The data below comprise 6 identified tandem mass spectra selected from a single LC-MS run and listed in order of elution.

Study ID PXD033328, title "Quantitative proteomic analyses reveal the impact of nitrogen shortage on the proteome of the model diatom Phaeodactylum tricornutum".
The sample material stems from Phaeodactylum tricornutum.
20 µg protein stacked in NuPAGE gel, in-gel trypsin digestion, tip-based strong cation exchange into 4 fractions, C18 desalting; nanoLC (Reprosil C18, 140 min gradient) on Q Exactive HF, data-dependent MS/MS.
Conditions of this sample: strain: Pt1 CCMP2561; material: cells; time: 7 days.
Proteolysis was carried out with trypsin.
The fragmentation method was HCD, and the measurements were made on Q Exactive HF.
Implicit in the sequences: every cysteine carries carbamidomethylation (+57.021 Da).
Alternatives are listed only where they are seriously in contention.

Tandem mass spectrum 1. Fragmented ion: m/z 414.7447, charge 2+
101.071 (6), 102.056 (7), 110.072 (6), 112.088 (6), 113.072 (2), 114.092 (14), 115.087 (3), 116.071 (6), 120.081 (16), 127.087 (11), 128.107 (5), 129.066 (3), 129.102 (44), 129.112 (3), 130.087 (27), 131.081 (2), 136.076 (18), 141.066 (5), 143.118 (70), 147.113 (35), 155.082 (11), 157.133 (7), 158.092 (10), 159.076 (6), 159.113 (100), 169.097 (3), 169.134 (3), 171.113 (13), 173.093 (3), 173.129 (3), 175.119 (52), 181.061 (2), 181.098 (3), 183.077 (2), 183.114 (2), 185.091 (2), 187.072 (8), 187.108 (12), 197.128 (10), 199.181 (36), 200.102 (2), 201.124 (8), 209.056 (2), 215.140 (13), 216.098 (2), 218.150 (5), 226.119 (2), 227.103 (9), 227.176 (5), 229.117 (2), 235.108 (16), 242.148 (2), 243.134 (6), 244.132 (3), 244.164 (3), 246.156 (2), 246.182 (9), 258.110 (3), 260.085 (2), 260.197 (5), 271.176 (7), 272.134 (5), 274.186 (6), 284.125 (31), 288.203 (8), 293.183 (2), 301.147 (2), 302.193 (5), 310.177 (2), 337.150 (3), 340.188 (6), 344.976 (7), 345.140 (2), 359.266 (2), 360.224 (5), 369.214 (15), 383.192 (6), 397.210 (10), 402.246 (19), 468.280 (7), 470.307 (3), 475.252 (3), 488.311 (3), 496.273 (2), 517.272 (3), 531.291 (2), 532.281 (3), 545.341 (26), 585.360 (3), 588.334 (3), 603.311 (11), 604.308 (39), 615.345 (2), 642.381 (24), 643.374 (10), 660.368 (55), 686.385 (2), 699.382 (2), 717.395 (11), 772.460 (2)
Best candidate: SVGPEIVK (firm)
Modifications: none | Order not fixed by the main ion series: S1-V2
Ions assigned: 147.113 y(1), 246.182 y(2), 359.266 y(3), 488.311 y(4), 585.360 y(5), 293.183 y(5)²⁺, 642.381 y(6), 187.108 b(2), 244.132 b(3), 129.102 y(1)-H2O, 130.087 y(1)-NH3, 169.097 b(2)-H2O, 226.119 b(3)-H2O, 159.113 a(2), 284.125 internal GPE, 340.188 internal PEI, 383.192 internal VGPE, 397.210 internal GPEI, 102.056 immonium E

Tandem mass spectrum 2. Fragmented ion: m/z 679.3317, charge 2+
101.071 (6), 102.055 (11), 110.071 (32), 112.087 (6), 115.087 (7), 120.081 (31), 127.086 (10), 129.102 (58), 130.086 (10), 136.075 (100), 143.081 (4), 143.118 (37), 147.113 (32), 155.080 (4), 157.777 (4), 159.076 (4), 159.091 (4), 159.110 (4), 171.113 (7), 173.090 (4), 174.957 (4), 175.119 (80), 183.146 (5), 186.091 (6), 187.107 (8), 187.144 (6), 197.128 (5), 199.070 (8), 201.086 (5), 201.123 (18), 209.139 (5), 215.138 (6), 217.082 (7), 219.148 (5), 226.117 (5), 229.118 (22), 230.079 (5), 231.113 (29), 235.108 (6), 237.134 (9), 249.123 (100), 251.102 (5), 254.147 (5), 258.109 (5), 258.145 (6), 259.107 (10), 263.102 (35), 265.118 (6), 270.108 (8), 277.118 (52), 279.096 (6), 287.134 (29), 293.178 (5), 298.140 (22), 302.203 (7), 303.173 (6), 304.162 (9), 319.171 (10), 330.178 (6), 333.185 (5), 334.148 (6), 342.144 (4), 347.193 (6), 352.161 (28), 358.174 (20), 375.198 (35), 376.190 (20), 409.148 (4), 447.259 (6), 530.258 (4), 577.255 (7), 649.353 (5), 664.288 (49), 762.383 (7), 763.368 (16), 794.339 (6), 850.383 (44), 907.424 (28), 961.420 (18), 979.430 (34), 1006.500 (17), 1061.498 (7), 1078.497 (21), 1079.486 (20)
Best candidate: DVHVICVTDGSR (good)
Modifications: only the fixed ones | Order not fixed by the main ion series: D1-H3, C6-D9, G10-S11
Ions assigned: 175.119 y(1), 319.171 y(3), 794.339 y(7), 907.424 y(8), 1006.500 y(9), 352.161 b(3), 334.148 b(3)-H2O, 1078.497 b(10)-H2O, 187.107 a(2), 110.071 immonium H, 112.087 immonium R-NH3

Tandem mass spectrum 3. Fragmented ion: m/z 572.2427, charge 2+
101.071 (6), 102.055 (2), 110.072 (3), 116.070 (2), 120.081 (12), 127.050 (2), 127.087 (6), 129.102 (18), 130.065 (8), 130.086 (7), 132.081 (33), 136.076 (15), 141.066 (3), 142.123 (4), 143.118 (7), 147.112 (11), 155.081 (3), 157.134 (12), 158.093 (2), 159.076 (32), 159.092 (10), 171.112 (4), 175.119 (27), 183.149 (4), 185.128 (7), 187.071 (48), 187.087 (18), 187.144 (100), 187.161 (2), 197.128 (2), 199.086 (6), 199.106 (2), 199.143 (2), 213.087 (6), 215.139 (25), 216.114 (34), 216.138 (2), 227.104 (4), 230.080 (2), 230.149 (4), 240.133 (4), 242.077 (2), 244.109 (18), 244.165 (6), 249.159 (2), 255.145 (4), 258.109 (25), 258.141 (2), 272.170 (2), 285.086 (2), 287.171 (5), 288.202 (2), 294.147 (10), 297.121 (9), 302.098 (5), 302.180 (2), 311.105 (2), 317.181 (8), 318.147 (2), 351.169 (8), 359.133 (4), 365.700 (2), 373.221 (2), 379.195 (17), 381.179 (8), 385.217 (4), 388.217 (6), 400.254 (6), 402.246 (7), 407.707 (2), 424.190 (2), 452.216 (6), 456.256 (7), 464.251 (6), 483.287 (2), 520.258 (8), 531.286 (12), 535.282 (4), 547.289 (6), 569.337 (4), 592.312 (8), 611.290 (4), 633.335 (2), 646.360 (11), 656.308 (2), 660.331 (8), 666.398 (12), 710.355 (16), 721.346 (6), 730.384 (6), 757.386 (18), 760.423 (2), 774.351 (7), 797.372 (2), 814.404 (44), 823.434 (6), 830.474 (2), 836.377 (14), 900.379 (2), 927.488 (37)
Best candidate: GWDEGFASM(ox)K (good)
Modifications: oxidation on M9 | Order not fixed by the main ion series: G1-W2, G5-F6
Ions assigned: 147.112 y(1), 294.147 y(2), 381.179 y(3), 452.216 y(4), 656.308 y(6), 900.379 y(8), 244.109 b(2), 359.133 b(3), 129.102 y(1)-H2O, 130.086 y(1)-NH3, 230.149 y(2)-CH4SO, 317.181 y(3)-CH4SO, 388.217 y(4)-CH4SO, 535.282 y(5)-CH4SO, 592.312 y(6)-CH4SO, 721.346 y(7)-CH4SO, 836.377 y(8)-CH4SO, 216.114 a(2), 102.055 immonium E, 120.081 immonium F, 159.092 immonium W
Looks chimeric with: TILGPEENIR/2 at m/z 571.31, with 175.119 y(1), 215.139 b(2), 288.202 y(2), 402.246 y(3), 531.286 y(4), 660.331 y(5), 757.386 y(6), 814.404 y(7), 927.488 y(8)

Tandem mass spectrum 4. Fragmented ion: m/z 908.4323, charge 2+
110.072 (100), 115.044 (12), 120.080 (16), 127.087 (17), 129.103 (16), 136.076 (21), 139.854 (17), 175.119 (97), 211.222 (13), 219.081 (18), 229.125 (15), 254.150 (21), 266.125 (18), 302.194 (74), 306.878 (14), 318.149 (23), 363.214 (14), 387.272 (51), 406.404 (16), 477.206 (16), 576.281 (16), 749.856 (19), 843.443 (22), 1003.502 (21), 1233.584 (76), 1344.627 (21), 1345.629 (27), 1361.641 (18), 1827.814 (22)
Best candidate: M(ox)AVHQTESDEVADVLR (good)
Modifications: oxidation on M1 | Order not fixed by the main ion series: M1-A2, T6-E7, S8-D13, V14-L15
Ions assigned: 175.119 y(1), 387.272 y(3), 1003.502 y(9), 1233.584 y(11), 1361.641 y(12), 749.856 y(13)²⁺, 219.081 b(2), 318.149 b(3), 1344.627 y(12)-NH3, 254.150 b(3)-CH4SO, 266.125 internal HQ, 110.072 immonium H, 1345.629 y(12)-NH3 iso1

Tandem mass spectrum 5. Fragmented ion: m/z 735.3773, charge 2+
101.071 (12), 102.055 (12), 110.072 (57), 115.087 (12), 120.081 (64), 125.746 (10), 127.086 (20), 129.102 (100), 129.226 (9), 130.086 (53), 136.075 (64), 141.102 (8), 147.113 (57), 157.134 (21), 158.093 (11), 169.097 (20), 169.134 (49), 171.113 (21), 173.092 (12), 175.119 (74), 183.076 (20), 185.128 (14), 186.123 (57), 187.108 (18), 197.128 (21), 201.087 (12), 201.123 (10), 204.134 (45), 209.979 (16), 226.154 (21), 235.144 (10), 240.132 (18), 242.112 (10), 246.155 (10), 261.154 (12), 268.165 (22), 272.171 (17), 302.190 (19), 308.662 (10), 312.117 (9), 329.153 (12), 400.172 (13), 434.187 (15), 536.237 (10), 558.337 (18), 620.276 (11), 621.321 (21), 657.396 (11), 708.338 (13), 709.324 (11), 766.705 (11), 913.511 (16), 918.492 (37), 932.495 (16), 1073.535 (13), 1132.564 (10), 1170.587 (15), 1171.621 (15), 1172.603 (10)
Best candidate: AIDPCQQVLQAAR (firm)
Modifications: only the fixed ones | Order not fixed by the main ion series: A1-I2, L9-A11
Ions assigned: 175.119 y(1), 246.155 y(2), 558.337 y(5), 657.396 y(6), 913.511 y(8), 1073.535 y(9), 1170.587 y(10), 185.128 b(2), 158.093 y(1)-NH3, 157.134 a(2), 101.071 immonium Q

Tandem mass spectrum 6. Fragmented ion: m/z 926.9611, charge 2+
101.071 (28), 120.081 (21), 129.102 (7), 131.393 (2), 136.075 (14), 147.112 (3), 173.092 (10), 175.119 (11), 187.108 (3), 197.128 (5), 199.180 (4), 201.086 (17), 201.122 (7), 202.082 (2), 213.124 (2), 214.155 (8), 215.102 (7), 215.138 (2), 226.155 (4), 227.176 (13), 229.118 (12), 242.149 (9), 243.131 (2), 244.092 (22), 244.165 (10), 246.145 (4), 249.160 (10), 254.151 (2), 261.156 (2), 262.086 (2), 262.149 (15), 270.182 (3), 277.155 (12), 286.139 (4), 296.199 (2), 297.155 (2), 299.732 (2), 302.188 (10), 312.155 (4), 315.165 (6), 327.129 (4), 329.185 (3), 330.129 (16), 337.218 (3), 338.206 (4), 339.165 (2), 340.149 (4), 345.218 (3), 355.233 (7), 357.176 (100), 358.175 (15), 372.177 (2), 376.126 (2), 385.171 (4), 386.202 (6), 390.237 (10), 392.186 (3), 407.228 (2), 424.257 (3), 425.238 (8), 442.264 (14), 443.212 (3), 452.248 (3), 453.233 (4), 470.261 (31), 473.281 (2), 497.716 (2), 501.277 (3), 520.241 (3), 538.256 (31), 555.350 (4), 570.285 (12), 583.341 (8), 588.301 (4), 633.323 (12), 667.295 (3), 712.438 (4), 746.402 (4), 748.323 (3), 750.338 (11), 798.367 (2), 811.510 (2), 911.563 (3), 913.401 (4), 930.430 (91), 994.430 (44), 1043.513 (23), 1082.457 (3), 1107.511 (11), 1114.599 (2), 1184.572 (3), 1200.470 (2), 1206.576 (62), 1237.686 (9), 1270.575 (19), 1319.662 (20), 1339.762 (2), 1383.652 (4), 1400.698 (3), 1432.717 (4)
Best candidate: LDQLIYIPM(ox)PDFESR (firm)
Modifications: oxidation on M9 | Order not fixed by the main ion series: L1-D2, P8-M9, P10-D11, F12-E13
Ions assigned: 175.119 y(1), 262.149 y(2), 538.256 y(4), 750.338 y(6), 994.430 y(8), 497.716 y(8)²⁺, 1107.511 y(9), 1270.575 y(10), 1383.652 y(11), 229.118 b(2), 357.176 b(3), 470.261 b(4), 583.341 b(5), 746.402 b(6), 930.430 y(8)-CH4SO, 1043.513 y(9)-CH4SO, 1206.576 y(10)-CH4SO, 1319.662 y(11)-CH4SO, 339.165 b(3)-H2O, 340.149 b(3)-NH3, 452.248 b(4)-H2O, 453.233 b(4)-NH3, 201.122 a(2), 329.185 a(3), 442.264 a(4), 555.350 a(5), 355.233 internal QLI, 358.175 internal IPM(ox), 390.237 internal LIY, 101.071 immonium Q, 120.081 immonium F, 136.075 immonium Y